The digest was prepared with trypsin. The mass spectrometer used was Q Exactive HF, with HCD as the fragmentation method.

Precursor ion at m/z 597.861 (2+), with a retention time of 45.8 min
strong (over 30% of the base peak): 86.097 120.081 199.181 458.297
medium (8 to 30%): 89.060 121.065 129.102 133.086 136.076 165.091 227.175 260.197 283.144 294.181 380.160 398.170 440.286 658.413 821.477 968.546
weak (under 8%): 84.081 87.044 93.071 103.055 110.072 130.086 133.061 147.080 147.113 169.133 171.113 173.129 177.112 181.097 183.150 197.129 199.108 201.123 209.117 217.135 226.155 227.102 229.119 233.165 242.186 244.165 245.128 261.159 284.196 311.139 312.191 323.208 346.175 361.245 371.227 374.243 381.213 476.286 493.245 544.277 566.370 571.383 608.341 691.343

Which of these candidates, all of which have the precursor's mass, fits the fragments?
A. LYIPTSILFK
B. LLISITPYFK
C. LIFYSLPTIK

Option C.

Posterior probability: 99%
Ion assignments: 84.081 is immonium K-NH3 | 86.097 is immonium L/I | 120.081 is immonium F | 129.102 is y1-H2O | 130.086 is y1-NH3 | 136.076 is immonium Y | 147.113 is y1 | 171.113 is int. PT-CO | 173.129 is int. SL-CO | 181.097 is int. PT-H2O | 199.108 is int. PT | 199.181 is a2 | 201.123 is int. SL | 227.175 is b2 | 233.165 is int. IF-CO | 242.186 is y2-H2O | 260.197 is y2 | 261.159 is int. IF | 283.144 is int. FY-CO | 294.181 is int. LPT-H2O | 311.139 is int. FY | 312.191 is int. LPT | 361.245 is y3 | 374.243 is b3 | 380.160 is int. FYS-H2O | 398.170 is int. FYS | 440.286 is y4-H2O | 458.297 is y4 | 571.383 is y5 | 658.413 is y6 | 821.477 is y7 | 968.546 is y8